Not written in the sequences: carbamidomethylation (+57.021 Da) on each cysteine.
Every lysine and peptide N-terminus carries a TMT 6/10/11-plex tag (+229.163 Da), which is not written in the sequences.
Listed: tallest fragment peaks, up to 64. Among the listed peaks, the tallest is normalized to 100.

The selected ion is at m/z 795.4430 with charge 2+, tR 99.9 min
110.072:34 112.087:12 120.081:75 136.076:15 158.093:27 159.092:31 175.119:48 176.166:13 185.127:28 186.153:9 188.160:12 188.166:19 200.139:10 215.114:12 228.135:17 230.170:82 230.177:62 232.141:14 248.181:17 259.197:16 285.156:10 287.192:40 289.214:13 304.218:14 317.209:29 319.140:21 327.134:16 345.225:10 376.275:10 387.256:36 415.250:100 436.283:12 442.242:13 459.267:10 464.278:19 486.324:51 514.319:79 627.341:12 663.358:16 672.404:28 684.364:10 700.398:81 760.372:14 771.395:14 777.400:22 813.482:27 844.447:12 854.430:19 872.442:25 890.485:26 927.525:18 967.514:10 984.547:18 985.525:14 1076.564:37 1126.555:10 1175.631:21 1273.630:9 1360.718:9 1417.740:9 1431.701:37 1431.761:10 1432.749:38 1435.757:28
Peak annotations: 175.119 [y1 +R], 232.141 [y2 +G], 345.225 [y3 +L], 459.267 [y4 +N], 663.358 [y6 +GF], 777.400 [y7 +N], 890.485 [y8 +I], 1076.564 [y9 +W], 1175.631 [y10 +V], 287.192 [b1 +G], 415.250 [b2 +Q], 514.319 [b3 +V], 700.398 [b4 +W], 813.482 [b5 +I], 927.525 [b6 +N], 984.547 [b7 +G], 158.093 [y1-NH3], 215.114 [y2-NH3], 442.242 [y4-NH3], 760.372 [y7-NH3], 967.514 [b7-NH3], 259.197 [a1], 387.256 [a2], 486.324 [a3], 672.404 [a4], 200.139 [internal QV-CO], 228.135 [internal QV], 285.156 [internal ING], 319.140 [internal NGF], 112.087 [imm R-NH3], 120.081 [imm F], 159.092 [imm W], 230.170 [intact tag]
Putative IDs:
1. GQVWINGFNLGR	confident, 99%
PTMs: only the fixed ones | Formula: C70[13C]4H113N20[15N]O18 | Calculated monoisotopic mass: 1588.8677 Da | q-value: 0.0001 | Precursor neutral mass: 1588.871 Da

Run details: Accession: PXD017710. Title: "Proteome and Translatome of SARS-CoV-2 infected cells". The biological source of the sample is Homo sapiens. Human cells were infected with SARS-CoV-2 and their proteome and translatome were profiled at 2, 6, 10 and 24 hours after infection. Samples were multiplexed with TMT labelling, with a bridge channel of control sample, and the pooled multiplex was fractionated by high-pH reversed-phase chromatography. Recorded for this sample: run type: fraction series; material: cells; fraction: 8. Proteins were subjected to digestion with trypsin. Recorded with HCD fragmentation (instrument: Q Exactive HF).